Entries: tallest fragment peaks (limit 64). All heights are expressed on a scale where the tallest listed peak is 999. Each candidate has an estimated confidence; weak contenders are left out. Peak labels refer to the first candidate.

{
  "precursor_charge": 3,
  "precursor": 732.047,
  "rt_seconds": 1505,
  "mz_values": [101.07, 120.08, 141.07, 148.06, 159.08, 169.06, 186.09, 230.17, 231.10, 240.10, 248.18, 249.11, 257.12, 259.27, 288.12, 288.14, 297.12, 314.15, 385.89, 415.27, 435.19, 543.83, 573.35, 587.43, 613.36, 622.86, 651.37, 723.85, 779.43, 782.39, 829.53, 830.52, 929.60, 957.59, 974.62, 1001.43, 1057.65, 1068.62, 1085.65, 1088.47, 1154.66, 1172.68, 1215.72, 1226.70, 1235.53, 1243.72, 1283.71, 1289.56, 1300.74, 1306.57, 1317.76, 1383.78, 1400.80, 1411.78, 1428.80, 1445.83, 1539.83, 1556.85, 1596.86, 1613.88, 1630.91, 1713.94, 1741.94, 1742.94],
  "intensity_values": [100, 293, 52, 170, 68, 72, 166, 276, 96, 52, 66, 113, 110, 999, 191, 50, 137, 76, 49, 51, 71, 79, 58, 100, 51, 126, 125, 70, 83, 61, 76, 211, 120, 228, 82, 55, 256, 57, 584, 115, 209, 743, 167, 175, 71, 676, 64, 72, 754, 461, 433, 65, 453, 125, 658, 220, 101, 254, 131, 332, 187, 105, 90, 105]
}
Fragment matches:
148.06 → y1 +E
249.11 → y2 +T
587.43 → b1 +[TMT6plex]-K[TMT6plex]
829.53 → b3 +QN
415.27 → b3++
957.59 → b4 +Q
1085.65 → b5 +Q
1172.68 → b6 +S
1243.72 → b7 +A
1300.74 → b8 +G
1428.80 → b9 +Q
1556.85 → b10 +Q
1613.88 → b11 +G
1741.94 → b12 +Q
231.10 → y2-H2O
288.12 → y3-H2O
435.19 → y4-H2O
1068.62 → b5-NH3
1154.66 → b6-H2O
1226.70 → b7-NH3
613.36 → b7-H2O++
1283.71 → b8-NH3
1411.78 → b9-NH3
1539.83 → b10-NH3
1596.86 → b11-NH3
929.60 → a4
1057.65 → a5
1215.72 → a7
1400.80 → a9
1713.94 → a12
141.07 → internal SA-H2O
159.08 → internal SA
186.09 → internal GQ
257.12 → internal QQ
314.15 → internal GQQ
101.07 → imm(Q)
120.08 → imm(F)
230.17 → cleaved tag
1742.94 → b12 iso1
Sequence: [TMT6plex]-K[TMT6plex]QNQQSAGQQGQFGTE [99%]
PTMs: a TMT 6/10/11-plex tag on the N-terminus and a TMT 6/10/11-plex tag on K1
Calculated monoisotopic mass: 2193.1180 Da
Backbone bonds with an ion: 13 of 15
Termini: one end was not made by the enzyme
Order taken from the database: Q2-N3, F13-G14

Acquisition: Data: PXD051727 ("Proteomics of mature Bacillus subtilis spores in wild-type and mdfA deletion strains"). Species sampled: Bacillus subtilis PY79. The digest was prepared with trypsin. Instrument | Orbitrap Fusion.